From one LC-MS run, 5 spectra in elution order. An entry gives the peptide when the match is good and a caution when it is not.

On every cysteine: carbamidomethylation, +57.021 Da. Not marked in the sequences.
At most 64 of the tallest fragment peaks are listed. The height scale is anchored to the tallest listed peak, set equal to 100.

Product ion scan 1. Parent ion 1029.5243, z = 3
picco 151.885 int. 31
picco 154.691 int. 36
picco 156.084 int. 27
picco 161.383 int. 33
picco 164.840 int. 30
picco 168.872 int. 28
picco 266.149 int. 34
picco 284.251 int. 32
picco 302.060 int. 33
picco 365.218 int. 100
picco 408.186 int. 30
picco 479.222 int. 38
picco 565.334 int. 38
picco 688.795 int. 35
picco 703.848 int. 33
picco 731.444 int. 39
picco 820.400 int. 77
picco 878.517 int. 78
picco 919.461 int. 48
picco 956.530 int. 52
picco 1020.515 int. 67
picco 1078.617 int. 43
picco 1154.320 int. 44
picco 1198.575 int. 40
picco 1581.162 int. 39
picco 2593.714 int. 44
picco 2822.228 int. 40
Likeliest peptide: TVPPAVPGIVFLSGGQSEEEATVNLNAM[Oxidation]NK at M+1, 0.60; else other, 0.40
Peaks accounted for:
picco 151.885 int. 31 [?]
picco 154.691 int. 36 [?]
picco 156.084 int. 27 [?]
picco 161.383 int. 33 [?]
picco 164.840 int. 30 [?]
picco 168.872 int. 28 [?]
picco 266.149 int. 34 [int PPA]
picco 284.251 int. 32 [?]
picco 302.060 int. 33 [?]
picco 365.218 int. 100 [int VPPA]
picco 408.186 int. 30 [y3]
picco 479.222 int. 38 [y4]
picco 565.334 int. 38 [b6]
picco 688.795 int. 35 [?]
picco 703.848 int. 33 [?]
picco 731.444 int. 39 [?]
picco 820.400 int. 77 [y7]
picco 878.517 int. 78 [?]
picco 919.461 int. 48 [y8]
picco 956.530 int. 52 [?]
picco 1020.515 int. 67 [y9]
picco 1078.617 int. 43 [b11]
picco 1154.320 int. 44 [?]
picco 1198.575 int. 40 [?]
picco 1581.162 int. 39 [?]
picco 2593.714 int. 44 [?]
picco 2822.228 int. 40 [?]

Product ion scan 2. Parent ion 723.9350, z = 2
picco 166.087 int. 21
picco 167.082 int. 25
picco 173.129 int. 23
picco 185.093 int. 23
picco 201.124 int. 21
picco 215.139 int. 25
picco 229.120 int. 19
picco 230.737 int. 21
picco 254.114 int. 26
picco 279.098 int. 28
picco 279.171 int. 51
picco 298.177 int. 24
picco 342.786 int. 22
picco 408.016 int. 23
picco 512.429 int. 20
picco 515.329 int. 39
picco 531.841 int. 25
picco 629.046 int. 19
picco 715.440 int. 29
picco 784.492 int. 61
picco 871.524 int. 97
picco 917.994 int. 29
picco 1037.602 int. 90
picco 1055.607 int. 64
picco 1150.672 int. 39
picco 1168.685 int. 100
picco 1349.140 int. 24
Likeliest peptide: KITNLTLSPSIIF, 0.90
Mods: none
Precursor mass error: +4.2 ppm
Backbone bonds with an ion: 5 of 12
Peaks accounted for:
picco 166.087 int. 21 [y1]
picco 167.082 int. 25 [int SP-H2O]
picco 173.129 int. 23 [int LS-CO]
picco 185.093 int. 23 [int SP]
picco 201.124 int. 21 [int LS]
picco 215.139 int. 25 [int IT]
picco 229.120 int. 19 [?]
picco 230.737 int. 21 [?]
picco 254.114 int. 26 [?]
picco 279.098 int. 28 [?]
picco 279.171 int. 51 [y2]
picco 298.177 int. 24 [int LSP]
picco 342.786 int. 22 [?]
picco 408.016 int. 23 [?]
picco 512.429 int. 20 [?]
picco 515.329 int. 39 [?]
picco 531.841 int. 25 [?]
picco 629.046 int. 19 [?]
picco 715.440 int. 29 [?]
picco 784.492 int. 61 [b7]
picco 871.524 int. 97 [b8]
picco 917.994 int. 29 [?]
picco 1037.602 int. 90 [b10-H2O]
picco 1055.607 int. 64 [b10]
picco 1150.672 int. 39 [b11-H2O]
picco 1168.685 int. 100 [b11]
picco 1349.140 int. 24 [?]

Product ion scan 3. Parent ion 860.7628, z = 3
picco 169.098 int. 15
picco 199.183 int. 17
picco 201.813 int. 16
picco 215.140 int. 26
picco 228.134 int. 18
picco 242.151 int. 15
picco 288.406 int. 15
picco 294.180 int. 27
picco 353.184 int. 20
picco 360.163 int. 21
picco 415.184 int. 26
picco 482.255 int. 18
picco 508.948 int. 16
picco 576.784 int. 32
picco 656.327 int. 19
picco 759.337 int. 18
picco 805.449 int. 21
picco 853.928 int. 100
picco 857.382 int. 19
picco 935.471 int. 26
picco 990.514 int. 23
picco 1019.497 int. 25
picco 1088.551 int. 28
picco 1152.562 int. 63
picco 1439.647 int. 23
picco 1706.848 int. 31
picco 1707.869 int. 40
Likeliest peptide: ELDGIQIELQATDPTEM[Oxidation]GLDVFK at M+2, 0.60; else other, 0.40
Peaks accounted for:
picco 169.098 int. 15 [?]
picco 199.183 int. 17 [?]
picco 201.813 int. 16 [?]
picco 215.140 int. 26 [a2]
picco 228.134 int. 18 [?]
picco 242.151 int. 15 [?]
picco 288.406 int. 15 [?]
picco 294.180 int. 27 [y2]
picco 353.184 int. 20 [?]
picco 360.163 int. 21 [?]
picco 415.184 int. 26 [b4]
picco 482.255 int. 18 [?]
picco 508.948 int. 16 [?]
picco 576.784 int. 32 [y10++]
picco 656.327 int. 19 [b6]
picco 759.337 int. 18 [?]
picco 805.449 int. 21 [?]
picco 853.928 int. 100 [?]
picco 857.382 int. 19 [?]
picco 935.471 int. 26 [?]
picco 990.514 int. 23 [?]
picco 1019.497 int. 25 [?]
picco 1088.551 int. 28 [?]
picco 1152.562 int. 63 [y10]
picco 1439.647 int. 23 [?]
picco 1706.848 int. 31 [?]
picco 1707.869 int. 40 [?]

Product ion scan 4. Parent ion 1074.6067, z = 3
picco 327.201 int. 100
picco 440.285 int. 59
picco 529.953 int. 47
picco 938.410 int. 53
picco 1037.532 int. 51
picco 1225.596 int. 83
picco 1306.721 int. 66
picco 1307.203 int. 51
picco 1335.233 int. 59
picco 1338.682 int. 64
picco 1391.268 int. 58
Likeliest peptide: unassigned

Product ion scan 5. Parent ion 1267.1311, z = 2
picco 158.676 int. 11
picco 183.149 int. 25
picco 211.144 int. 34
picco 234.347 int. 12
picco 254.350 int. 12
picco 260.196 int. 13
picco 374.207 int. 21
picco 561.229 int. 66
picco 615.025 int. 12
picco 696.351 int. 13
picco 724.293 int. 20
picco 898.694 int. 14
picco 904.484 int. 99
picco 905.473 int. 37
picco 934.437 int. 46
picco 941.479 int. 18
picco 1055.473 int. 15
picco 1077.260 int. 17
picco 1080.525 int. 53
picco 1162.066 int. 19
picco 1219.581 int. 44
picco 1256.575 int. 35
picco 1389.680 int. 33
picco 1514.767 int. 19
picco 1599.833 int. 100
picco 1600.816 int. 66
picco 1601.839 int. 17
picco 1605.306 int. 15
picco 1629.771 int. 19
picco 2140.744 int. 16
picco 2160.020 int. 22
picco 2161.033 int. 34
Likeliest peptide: PLYPGGSFDPLGLAEDPEAFAELK, 0.90
Mods: none
Precursor mass error: +2.1 ppm
Backbone bonds with an ion: 8 of 23
Peaks accounted for:
picco 158.676 int. 11 [?]
picco 183.149 int. 25 [a2]
picco 211.144 int. 34 [b2]
picco 234.347 int. 12 [?]
picco 254.350 int. 12 [?]
picco 260.196 int. 13 [y2]
picco 374.207 int. 21 [b3]
picco 561.229 int. 66 [int PGGSFD]
picco 615.025 int. 12 [?]
picco 696.351 int. 13 [?]
picco 724.293 int. 20 [?]
picco 898.694 int. 14 [?]
picco 904.484 int. 99 [y8]
picco 905.473 int. 37 [?]
picco 934.437 int. 46 [b9]
picco 941.479 int. 18 [?]
picco 1055.473 int. 15 [?]
picco 1077.260 int. 17 [?]
picco 1080.525 int. 53 [y21++]
picco 1162.066 int. 19 [y22++]
picco 1219.581 int. 44 [y11]
picco 1256.575 int. 35 [?]
picco 1389.680 int. 33 [y13]
picco 1514.767 int. 19 [b15]
picco 1599.833 int. 100 [y15]
picco 1600.816 int. 66 [?]
picco 1601.839 int. 17 [?]
picco 1605.306 int. 15 [?]
picco 1629.771 int. 19 [b16]
picco 2140.744 int. 16 [?]
picco 2160.020 int. 22 [y21]
picco 2161.033 int. 34 [y21 iso1]

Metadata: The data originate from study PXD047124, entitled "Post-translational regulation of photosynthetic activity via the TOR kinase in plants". The sample was prepared from Nicotiana benthamiana. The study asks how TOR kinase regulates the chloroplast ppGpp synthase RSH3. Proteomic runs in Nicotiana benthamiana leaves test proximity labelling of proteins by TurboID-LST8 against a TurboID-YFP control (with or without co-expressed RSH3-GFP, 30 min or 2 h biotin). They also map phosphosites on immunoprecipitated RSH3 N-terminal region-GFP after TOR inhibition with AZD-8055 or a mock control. Sample conditions: material: leaf; treatment: biotin labelling; extract: streptavidin enrichment of biotinylated proteins. Cleaved with trypsin. Run on Q Exactive, fragmented with HCD.